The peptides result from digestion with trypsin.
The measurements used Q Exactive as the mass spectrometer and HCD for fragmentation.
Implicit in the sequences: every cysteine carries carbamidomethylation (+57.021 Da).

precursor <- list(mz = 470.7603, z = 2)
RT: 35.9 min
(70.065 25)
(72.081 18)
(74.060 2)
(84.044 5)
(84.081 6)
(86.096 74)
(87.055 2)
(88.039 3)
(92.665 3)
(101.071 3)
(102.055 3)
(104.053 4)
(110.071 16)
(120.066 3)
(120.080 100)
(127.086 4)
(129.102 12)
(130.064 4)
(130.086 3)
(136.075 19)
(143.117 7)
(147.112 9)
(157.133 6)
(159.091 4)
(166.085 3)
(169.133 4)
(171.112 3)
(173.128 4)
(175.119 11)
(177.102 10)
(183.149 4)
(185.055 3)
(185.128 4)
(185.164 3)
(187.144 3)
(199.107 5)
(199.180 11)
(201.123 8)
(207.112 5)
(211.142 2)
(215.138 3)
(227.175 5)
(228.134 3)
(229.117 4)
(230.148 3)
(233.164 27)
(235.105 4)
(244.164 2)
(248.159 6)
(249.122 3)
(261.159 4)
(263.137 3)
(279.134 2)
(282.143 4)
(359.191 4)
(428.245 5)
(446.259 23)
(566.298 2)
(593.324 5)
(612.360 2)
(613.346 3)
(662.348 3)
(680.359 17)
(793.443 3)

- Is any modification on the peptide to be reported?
  None.

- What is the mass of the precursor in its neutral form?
  The calculation (m/z − 1.00728) × 2 returns 939.506 Da.

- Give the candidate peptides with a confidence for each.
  {"FLSFPTTK": 0.99}

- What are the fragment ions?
  120.080 -> imm. F, 86.096 -> imm. L/I, 233.164 -> a2, 70.065 -> imm. P, 446.259 -> y4, 680.359 -> y6, 129.102 -> y1-H2O, 147.112 -> y1, 201.123 -> internal-LS, 84.081 -> imm. K-NH3, 248.159 -> y2, 207.112 -> internal-SF-CO, 428.245 -> y4-H2O, 593.324 -> y5, 199.107 -> internal-PT, 173.128 -> internal-LS-CO, 261.159 -> b2, 235.105 -> internal-SF, 793.443 -> y7, 130.086 -> y1-NH3, 171.112 -> internal-PT-CO, 662.348 -> y6-H2O, 230.148 -> y2-H2O, 74.060 -> imm. T

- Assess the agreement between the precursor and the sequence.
  Since the calculated m/z is 470.7606, the error works out to -0.6 ppm.

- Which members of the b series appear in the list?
  b2.

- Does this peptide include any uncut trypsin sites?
  Count: 0.

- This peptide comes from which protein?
  Hemoglobin subunit alpha (HBA1, P69905), residues 34 to 41 (not unique: other genes encoding it, 1).